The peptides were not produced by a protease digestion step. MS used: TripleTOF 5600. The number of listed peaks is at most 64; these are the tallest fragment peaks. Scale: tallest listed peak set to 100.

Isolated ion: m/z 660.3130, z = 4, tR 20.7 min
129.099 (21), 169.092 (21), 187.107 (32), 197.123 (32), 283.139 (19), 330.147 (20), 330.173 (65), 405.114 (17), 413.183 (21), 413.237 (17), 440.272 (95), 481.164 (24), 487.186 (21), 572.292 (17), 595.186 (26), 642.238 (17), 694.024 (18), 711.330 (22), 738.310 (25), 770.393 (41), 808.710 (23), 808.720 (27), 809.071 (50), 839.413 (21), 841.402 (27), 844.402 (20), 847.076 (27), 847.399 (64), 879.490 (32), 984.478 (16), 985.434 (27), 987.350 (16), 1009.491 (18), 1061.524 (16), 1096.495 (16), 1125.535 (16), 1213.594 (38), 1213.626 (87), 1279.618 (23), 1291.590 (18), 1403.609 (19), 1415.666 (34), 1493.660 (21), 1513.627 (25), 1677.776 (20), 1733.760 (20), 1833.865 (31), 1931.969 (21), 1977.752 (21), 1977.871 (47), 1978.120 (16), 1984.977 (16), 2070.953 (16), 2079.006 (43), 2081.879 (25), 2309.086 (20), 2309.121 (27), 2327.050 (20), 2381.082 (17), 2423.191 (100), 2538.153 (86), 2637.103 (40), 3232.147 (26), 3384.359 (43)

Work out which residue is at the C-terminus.
Proline, P.

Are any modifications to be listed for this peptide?
None to report.

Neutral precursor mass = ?
From (m/z − 1.00728) × 4 we get 2637.223 Da.

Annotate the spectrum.
- y2 +AP, 187.11
- y4 +PR, 440.27
- y8, 984.48
- y11 +AAS, 1213.63
- y13 +SD, 1415.67
- y15 +FD, 1677.78
- y15++, 839.41
- y16 +R, 1833.87
- y18+++ +FV, 694.02
- y20 +TQ, 2309.12
- y20+++, 770.39
- y21+++ +D, 808.72
- y22+++ +D, 847.08
- y10-NH3, 1125.54
- y14-NH3, 1513.63
- b4-H2O, 413.18
- y22+++ 13C, 847.40

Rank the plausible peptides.
VDDTQFVRFDSDAASQRMEPRAP (0.99)